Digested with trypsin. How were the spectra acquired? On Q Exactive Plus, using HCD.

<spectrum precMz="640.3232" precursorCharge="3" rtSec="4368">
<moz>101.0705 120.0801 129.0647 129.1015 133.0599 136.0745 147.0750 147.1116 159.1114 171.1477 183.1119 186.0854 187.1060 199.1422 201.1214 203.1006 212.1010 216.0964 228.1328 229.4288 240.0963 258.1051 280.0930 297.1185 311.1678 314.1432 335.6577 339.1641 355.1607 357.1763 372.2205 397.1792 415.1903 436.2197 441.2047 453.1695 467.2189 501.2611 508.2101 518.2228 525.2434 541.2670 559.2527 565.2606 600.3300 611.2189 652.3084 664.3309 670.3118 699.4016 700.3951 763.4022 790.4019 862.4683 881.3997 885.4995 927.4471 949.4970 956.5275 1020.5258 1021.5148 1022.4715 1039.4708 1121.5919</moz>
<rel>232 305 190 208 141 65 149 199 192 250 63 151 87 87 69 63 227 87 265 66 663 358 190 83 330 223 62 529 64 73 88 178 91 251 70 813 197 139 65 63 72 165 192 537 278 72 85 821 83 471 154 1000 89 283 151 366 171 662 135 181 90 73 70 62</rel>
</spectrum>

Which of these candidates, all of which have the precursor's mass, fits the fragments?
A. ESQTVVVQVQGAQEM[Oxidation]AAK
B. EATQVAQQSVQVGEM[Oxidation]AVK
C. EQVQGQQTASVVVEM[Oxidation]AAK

(C)
Matched b and y fragment ions: 3 for A, 2 for B and 12 for C.

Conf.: secure
Explained peaks: 763.4022 [y7], 664.3309 [y6], 240.0963 [b2-H2O], 949.4970 [y9], 565.2606 [y5], 339.1641 [b3-H2O], 699.4016 [y7-CH4SO], 885.4995 [y9-CH4SO], 258.1051 [b2], 862.4683 [y8], 600.3300 [y6-CH4SO], 228.1328 [int(QV)], 436.2197 [y4], 171.1477 [int(VV-CO)], 101.0705 [imm(Q)], 314.1432 [int(QGQ)], 129.1015 [y1-H2O], 147.1116 [y1], 467.2189 [b4-H2O], 159.1114 [int(SV-CO)], 1020.5258 [y10], 186.0854 [int(QG)], 881.3997 [b8-H2O], 501.2611 [y5-CH4SO], 415.1903 [int(GQQT)], 372.2205 [y4-CH4SO], 199.1422 [int(VV)], 187.1060 [int(SV)], 652.3084 [b6-H2O], 670.3118 [b6], 357.1763 [b3], 1039.4708 [b10-H2O], 201.1214 [y2-NH3], 1121.5919 [y11]